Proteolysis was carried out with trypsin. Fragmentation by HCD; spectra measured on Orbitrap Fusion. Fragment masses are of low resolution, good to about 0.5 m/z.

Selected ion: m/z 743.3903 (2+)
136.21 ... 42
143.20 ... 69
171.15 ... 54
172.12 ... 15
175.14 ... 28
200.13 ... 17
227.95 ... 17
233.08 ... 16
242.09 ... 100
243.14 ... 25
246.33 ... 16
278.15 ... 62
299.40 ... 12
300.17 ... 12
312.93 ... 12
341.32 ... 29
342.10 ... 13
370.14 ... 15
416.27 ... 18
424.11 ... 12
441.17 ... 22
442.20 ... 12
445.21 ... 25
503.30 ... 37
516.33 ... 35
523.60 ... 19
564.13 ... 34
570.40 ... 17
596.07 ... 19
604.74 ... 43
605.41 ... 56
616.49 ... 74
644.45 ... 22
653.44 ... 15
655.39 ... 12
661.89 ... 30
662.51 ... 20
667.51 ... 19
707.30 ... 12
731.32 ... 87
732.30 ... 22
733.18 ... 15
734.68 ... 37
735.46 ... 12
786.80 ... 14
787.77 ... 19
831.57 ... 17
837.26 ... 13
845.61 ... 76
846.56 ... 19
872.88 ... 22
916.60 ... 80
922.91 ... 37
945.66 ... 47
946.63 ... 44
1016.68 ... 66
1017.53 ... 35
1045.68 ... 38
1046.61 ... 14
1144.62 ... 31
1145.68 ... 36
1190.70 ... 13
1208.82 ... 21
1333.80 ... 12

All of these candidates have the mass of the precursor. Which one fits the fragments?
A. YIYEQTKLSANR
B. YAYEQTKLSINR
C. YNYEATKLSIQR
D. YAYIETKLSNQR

Answer: C
The b and y ion matches total 6 for A, 5 for B, 14 for C and 4 for D.

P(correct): 99%
Marked peaks:
| m/z | ion |
|---|---|
| 175.14 | y1 |
| 278.15 | b2 |
| 416.27 | y3 |
| 424.11 | b3-NH3 |
| 441.17 | b3 |
| 503.30 | y4 |
| 523.60 | y9²⁺ |
| 570.40 | b4 |
| 596.07 | y10-H2O²⁺ |
| 604.74 | y10²⁺ |
| 616.49 | y5 |
| 661.89 | y11²⁺ |
| 734.68 | prec-H2O²⁺ |
| 845.61 | y7 |
| 846.56 | y7 isotope |
| 916.60 | y8 |
| 1045.68 | y9 |
| 1046.61 | y9 isotope |
| 1190.70 | y10-H2O |
| 1208.82 | y10 |